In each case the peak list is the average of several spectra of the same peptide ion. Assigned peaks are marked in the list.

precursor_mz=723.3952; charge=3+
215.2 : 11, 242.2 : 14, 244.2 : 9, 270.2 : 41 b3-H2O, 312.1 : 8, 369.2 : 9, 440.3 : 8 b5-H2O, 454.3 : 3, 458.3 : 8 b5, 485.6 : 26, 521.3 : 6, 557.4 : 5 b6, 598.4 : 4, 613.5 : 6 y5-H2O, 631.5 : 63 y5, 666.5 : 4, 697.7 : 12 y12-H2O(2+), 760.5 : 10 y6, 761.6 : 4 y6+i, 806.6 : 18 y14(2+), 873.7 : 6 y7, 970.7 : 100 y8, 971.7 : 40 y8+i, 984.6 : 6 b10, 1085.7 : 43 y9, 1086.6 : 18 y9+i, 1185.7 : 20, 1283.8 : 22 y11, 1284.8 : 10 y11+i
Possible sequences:
* ASELGVSLQVVDPLEPHHLK: 0.90
Monoisotopic mass: 2167.1637 Da
Explained intensity: 79%
Backbone bonds with an ion: 9 of 19

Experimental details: The biological material was derived from Zea mays. Fragmented using HCD. Fragment masses are of low resolution, good to about 0.5 m/z.